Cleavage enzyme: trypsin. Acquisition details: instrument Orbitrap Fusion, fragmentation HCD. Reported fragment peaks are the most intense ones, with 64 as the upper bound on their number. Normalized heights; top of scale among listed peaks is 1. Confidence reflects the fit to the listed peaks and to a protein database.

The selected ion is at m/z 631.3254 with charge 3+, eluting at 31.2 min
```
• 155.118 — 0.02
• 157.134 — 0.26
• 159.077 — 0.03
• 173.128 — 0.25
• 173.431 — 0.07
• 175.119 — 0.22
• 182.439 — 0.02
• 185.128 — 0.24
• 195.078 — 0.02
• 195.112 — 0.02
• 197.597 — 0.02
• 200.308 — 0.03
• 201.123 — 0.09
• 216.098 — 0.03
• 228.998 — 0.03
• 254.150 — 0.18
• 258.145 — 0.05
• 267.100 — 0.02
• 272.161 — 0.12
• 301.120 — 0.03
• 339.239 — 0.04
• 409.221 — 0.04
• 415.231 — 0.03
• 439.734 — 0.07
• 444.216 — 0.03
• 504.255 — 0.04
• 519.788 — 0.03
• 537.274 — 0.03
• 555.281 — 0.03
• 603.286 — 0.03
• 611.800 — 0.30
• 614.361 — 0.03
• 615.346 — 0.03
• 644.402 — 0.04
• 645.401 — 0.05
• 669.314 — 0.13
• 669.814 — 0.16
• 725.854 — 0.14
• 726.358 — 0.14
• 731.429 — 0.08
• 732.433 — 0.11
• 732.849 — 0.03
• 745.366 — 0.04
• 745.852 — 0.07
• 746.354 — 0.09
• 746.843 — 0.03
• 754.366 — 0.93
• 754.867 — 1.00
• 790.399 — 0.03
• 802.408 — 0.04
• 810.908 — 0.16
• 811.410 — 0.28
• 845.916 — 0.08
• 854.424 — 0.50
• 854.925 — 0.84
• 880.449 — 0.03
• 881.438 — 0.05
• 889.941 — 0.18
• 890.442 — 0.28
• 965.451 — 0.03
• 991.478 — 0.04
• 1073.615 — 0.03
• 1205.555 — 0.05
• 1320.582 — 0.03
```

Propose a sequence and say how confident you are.
LASIGLDNTEANRQAYR
Assignment confidence: near certain
Next best: nothing close

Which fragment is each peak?
754.87: y13^2+ M+1; 754.37: y13^2+; 854.93: y15^2+ M+1; 854.42: y15^2+; 611.80: y10^2+; 811.41: y14^2+ M+1; 890.44: y16^2+ M+1; 157.13: a2; 173.13: SI-CO internal; 185.13: b2; 175.12: y1; 889.94: y16^2+; 254.15: b3-H2O; 669.81: y11^2+ M+1; 810.91: y14^2+; 726.36: y12^2+ M+1; 725.85: y12^2+; 669.31: y11^2+; 272.16: b3; 201.12: SI internal; 746.35: y13-NH3^2+ M+1; 845.92: y15-NH3^2+; 439.73: y7^2+; 745.85: y13-NH3^2+; 258.15: SIG internal; 881.44: y16-NH3^2+; 745.37: y13-H2O^2+; 504.26: y8^2+; 409.22: y3; 1320.58: y11-NH3; 790.40: y6-NH3; 603.29: y10-NH3^2+; 537.27: y4; 216.10: NT internal; 159.08: AS internal

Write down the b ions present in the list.
b2 and b3.